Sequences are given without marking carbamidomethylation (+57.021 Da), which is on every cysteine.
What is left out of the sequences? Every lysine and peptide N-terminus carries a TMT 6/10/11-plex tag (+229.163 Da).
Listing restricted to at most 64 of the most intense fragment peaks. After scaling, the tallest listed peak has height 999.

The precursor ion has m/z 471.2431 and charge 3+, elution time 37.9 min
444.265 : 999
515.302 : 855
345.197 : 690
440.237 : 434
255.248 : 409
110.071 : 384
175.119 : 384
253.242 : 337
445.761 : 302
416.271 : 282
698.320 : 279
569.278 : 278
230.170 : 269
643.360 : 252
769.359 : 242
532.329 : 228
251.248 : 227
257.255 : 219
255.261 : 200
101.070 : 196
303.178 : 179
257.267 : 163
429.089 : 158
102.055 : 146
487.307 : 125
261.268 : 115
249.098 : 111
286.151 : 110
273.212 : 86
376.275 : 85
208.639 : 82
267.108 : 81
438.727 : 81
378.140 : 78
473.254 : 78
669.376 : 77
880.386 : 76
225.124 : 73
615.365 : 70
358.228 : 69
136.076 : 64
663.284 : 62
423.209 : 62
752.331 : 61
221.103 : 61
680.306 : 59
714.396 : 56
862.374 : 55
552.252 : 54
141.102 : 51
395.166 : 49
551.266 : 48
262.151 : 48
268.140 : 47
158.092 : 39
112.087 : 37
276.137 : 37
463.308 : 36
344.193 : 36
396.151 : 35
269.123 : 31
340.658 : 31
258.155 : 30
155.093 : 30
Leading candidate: DVAQAEEHQR
Posterior probability: 99%
Next best: none
Modified residues: only the fixed ones
Molecular formula: C55[13C]4H95N18[15N]O21
Monoisotopic mass: 1410.7054 Da
Protein match: Sorting nexin (A0A3Q2CCK5)
Position in protein: 329-338
Organism: Cyprinodon variegatus
Measured neutral mass: 1410.707 Da
Residues the ladder does not order: none
Peak assignments: immonium Q at 101.070, immonium E at 102.055, immonium H at 110.071, immonium R-NH3 at 112.087, y(1)-NH3 at 158.092, y(1) at 175.119, cleaved tag at 230.170, internal EH-H2O at 249.098, internal EH at 267.108, y(4)-H2O^2+ at 276.137, y(2)-NH3 at 286.151, y(2) at 303.178, y(5)-H2O^2+ at 340.658, b(1) at 345.197, internal EEH-H2O at 378.140, internal EHQ at 395.166, internal EEH at 396.151, a(2) at 416.271, y(3)-NH3 at 423.209, y(3) at 440.237, b(2) at 444.265, a(3) at 487.307, b(3) at 515.302, y(4)-H2O at 551.266, y(4)-NH3 at 552.252, y(4) at 569.278, a(4) at 615.365, b(4) at 643.360, y(5)-H2O at 680.306, y(5) at 698.320, b(5) at 714.396, y(6)-NH3 at 752.331, y(6) at 769.359, y(7)-NH3 at 880.386

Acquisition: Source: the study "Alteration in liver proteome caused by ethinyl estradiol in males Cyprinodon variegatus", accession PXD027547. Sample organism: Cyprinodon variegatus. The sample: run type: fraction series; material: liver; sex: male; TMT mix: 5 ethinyl estradiol 100 ng/L pools and 5 solvent control (DMSO) pools; time: 7 days exposure. Protein cleavage by trypsin. MS/MS acquired on LTQ Orbitrap Elite.